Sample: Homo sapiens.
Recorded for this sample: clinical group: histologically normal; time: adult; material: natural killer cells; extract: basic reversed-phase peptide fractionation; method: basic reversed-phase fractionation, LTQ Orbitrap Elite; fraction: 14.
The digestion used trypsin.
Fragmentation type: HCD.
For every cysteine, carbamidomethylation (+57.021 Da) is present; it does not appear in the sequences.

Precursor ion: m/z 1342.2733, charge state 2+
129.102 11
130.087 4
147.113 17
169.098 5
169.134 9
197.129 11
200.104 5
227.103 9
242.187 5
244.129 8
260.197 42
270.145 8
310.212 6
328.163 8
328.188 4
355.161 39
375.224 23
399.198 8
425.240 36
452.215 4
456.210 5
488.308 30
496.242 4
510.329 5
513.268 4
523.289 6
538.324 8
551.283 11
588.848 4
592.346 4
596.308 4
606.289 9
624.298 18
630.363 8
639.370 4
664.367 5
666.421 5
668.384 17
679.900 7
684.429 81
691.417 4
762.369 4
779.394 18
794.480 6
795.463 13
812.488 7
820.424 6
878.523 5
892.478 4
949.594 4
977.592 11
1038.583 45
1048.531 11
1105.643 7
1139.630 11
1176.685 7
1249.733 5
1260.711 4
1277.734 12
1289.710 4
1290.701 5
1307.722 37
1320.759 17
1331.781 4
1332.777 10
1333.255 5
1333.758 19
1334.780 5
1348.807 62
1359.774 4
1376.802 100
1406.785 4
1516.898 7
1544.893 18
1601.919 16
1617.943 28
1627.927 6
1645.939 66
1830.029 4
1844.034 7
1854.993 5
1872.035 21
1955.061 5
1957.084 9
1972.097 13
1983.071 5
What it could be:
* (carb)-GVAGALRPLVQATVPATPEQPVLDLK 99%
Mods: carbamylation on the N-terminus
Theoretical neutral mass: 2682.5069 Da
Error: +9.4 ppm
Share of listed intensity explained: 85%
Cleavages seen: 18 of 25
Measured neutral mass: 2682.532 Da
Order taken from the database: G1-V2, A3-G4, L6-R7, P8-L9, P15-A16, P18-E19, P21-V22
Fragment assignments: {"147.113": "y1", "260.197": "y2", "375.224": "y3", "488.308": "y4", "684.429": "y6", "812.488": "y7", "1038.583": "y9", "1139.630": "y10", "1307.722": "y12", "1406.785": "y13", "200.104": "b2", "328.163": "b4", "399.198": "b5", "668.384": "b7", "878.523": "b9", "977.592": "b10", "1105.643": "b11", "1176.685": "b12", "1277.734": "b13", "639.370": "b13(2+)", "1376.802": "b14", "1544.893": "b16", "1645.939": "b17", "1872.035": "b19", "129.102": "y1-H2O", "130.087": "y1-NH3", "242.187": "y2-H2O", "666.421": "y6-H2O", "794.480": "y7-H2O", "795.463": "y7-NH3", "1289.710": "y12-H2O", "1290.701": "y12-NH3", "1260.711": "b13-NH3", "630.363": "b13-H2O(2+)", "1359.774": "b14-NH3", "679.900": "b14-H2O(2+)", "1627.927": "b17-H2O", "1854.993": "b19-NH3", "1983.071": "b20-NH3", "949.594": "a10", "1249.733": "a13", "1348.807": "a14", "1516.898": "a16", "1617.943": "a17", "1844.034": "a19", "1333.255": "precursor-H2O(2+)", "1333.758": "precursor-NH3(2+)", "169.098": "internal PA", "169.134": "internal VP-CO", "197.129": "internal VP", "227.103": "internal PE", "270.145": "internal PAT", "310.212": "internal PLV", "328.188": "internal VLD", "355.161": "internal PEQ", "425.240": "internal PVLD", "452.215": "internal PEQP", "456.210": "internal TPEQ", "496.242": "internal PATPE", "538.324": "internal PVLDL", "551.283": "internal PEQPV", "624.298": "internal PATPEQ", "664.367": "internal PEQPVL"}